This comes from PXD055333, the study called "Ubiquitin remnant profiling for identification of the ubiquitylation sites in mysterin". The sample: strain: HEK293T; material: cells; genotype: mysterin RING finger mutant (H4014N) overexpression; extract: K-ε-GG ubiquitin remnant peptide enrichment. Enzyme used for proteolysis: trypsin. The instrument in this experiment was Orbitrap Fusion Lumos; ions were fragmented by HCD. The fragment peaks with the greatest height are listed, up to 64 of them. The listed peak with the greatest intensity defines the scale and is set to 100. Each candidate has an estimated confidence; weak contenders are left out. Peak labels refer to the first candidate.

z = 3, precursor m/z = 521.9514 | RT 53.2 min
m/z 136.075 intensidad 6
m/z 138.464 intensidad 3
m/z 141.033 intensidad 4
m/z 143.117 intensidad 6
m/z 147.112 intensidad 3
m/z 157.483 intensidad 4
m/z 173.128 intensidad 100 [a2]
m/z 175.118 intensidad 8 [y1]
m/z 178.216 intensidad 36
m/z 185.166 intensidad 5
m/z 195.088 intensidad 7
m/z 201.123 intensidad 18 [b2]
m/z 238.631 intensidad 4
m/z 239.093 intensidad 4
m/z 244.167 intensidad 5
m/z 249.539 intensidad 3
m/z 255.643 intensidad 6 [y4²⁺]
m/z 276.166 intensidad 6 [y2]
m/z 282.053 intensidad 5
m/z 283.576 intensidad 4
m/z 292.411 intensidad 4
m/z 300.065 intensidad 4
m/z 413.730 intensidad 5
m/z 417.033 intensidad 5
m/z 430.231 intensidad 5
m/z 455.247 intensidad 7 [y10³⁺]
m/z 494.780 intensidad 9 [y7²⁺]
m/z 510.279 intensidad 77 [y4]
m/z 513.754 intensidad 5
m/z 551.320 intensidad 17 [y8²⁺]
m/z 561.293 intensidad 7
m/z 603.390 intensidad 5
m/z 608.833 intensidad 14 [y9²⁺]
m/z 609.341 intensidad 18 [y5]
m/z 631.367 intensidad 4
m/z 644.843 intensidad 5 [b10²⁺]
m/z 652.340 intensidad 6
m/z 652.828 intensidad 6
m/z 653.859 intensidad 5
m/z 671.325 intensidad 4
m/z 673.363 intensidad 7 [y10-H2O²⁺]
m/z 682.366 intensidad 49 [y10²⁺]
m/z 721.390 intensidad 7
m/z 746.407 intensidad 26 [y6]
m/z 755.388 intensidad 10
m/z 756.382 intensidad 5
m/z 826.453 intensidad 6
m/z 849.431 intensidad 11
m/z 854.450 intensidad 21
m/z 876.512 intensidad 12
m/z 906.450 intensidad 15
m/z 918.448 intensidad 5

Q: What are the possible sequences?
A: SIFDLK[+114.0429]HVPHTR
Confidence: firm